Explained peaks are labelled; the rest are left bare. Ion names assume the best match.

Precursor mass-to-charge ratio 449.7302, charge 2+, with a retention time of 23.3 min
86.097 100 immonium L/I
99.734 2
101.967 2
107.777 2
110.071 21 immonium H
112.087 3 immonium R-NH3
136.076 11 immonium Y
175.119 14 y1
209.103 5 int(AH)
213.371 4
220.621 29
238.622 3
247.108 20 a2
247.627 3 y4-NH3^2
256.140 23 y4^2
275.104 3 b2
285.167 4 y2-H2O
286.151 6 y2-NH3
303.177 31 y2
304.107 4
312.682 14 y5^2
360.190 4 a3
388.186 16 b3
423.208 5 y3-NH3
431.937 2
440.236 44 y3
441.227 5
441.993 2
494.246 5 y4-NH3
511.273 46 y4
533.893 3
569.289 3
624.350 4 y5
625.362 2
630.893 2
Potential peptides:
1. (pyro)-QYLAHQR (confident, 99%)
Modified residues: cyclisation to pyroglutamate on the N-terminus
Formula: C40H59N13O11
Theoretical neutral mass: 897.4457 Da
Precursor mass error: +0.2 ppm
Matched intensity: 85%
Bonds covered: 5 of 6

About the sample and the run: The specimen is from Maribacter sp. MAR_2009_72. Sample details: strain: MAR_2009_72 (DSM 29384); material: cells; medium: HaHa_100V with 0.3 g/L casamino acids; treatment: galactose; dose: 2 g/L; time: harvest at OD600 0.25. Enzyme: trypsin. Which instrument and fragmentation? Q Exactive HF and HCD.